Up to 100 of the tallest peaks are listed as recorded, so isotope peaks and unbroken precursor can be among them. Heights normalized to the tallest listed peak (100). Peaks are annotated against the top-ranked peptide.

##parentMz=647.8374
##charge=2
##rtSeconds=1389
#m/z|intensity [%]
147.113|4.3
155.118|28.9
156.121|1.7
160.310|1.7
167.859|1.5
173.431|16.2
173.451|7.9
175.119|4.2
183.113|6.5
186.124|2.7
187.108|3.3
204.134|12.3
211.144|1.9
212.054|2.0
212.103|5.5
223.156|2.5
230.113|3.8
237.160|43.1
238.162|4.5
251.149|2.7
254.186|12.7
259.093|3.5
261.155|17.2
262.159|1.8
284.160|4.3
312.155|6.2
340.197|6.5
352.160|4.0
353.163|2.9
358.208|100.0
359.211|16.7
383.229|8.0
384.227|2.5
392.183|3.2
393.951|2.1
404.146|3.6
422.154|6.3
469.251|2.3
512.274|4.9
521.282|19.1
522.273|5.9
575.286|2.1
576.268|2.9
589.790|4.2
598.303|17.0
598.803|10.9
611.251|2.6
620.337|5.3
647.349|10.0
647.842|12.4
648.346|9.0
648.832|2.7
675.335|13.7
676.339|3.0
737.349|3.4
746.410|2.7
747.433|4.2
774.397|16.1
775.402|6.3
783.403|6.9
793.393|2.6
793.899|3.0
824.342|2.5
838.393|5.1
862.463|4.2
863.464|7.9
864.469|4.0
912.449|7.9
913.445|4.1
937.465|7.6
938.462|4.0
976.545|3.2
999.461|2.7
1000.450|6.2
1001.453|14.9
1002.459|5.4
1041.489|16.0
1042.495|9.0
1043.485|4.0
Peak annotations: 358.208 = y(4)+, 237.160 = b(2)-NH3+, 261.155 = y(3)+, 359.211 = y(4)+ 13C, 774.397 = b(6)+, 1041.489 = y(9)+, 675.335 = b(5)+, 254.186 = b(2)+, 204.134 = y(2)+, 1042.495 = y(9)+ 13C, 383.229 = b(3)+, 912.449 = y(8)+, 937.465 = b(7)+, 783.403 = y(7)+, 340.197 = y(4)-H2O+, 422.154 = internal EEY, 775.402 = b(6)+ 13C, 212.103 = internal PGG, 620.337 = y(6)+, 512.274 = b(4)+, 238.162 = b(2)-NH3+ 13C, 147.113 = y(1)+, 913.445 = y(8)+ 13C, 938.462 = b(7)+ 13C, 404.146 = internal EEY-H2O, 259.093 = internal EE, 187.108 = y(2)-NH3+, 392.183 = internal EYV, 676.339 = b(5)+ 13C, 186.124 = y(2)-H2O+, 746.410 = a(6)+, 262.159 = y(3)+ 13C
Sequence: [+26.0157]-VKEEYVYPGGK - 0.90
Modified residues: an acetaldehyde adduct on the N-terminus; Monoisotopic mass: 1293.6605 Da; Explained intensity: 57%; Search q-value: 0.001; Source protein: Tagatose-6-phosphate kinase (fruK, Q185E1); Residues: 28-38; Species: Clostridioides difficile; Observed mass: 1293.660 Da

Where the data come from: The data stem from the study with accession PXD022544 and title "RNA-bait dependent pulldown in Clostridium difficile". Sample from Clostridioides difficile 630. The sample: strain: 630; material: cell lysate; extract: RNA-bait pull-down eluate (streptavidin beads). The digest was prepared with trypsin. Spectra were recorded on Orbitrap Fusion using HCD fragmentation.